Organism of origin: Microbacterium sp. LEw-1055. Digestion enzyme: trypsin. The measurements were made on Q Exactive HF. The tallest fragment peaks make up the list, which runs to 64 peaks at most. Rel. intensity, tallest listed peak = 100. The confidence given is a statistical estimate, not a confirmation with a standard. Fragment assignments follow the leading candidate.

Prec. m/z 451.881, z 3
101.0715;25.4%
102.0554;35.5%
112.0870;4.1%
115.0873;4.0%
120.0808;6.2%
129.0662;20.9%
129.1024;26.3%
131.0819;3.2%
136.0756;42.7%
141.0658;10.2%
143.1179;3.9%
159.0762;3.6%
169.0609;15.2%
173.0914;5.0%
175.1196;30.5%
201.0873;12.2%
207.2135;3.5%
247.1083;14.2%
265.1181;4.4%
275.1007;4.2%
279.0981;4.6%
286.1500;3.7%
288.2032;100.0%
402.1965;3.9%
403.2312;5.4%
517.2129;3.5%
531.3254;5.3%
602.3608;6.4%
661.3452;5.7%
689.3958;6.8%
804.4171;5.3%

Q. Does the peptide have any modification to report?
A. No modifications to list.

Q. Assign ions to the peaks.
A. 175.1196 (y1 +R) | 288.2032 (y2 +I) | 403.2312 (y3 +D) | 531.3254 (y4 +K) | 602.3608 (y5 +A) | 689.3958 (y6 +S) | 804.4171 (y7 +D) | 169.0609 (b2-H2O) | 102.0554 (a1) | 159.0762 (a2) | 101.0715 (int. GA-CO) | 129.0662 (int. GA) | 173.0914 (int. AE-CO) | 201.0873 (int. AE) | 279.0981 (int. YD) | 402.1965 (int. DSAK) | 112.0870 (imm(R-NH3)) | 136.0756 (imm(Y))

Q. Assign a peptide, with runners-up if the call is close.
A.
  EGAEYDSAKDIR (99%)

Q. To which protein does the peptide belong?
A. Xylose isomerase (xylA, A0A147F4J9, Microbacterium testaceum), residues 140 to 151.

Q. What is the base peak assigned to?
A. The ion y2 accounts for m/z 288.2032: the last 2 residues (IR), charge 1+.

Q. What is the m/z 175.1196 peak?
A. m/z 175.1196 is identified as y1, representing the last residue (R), charge 1+.

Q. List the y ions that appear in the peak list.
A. y1, y2, y3, y4, y5, y6 and y7.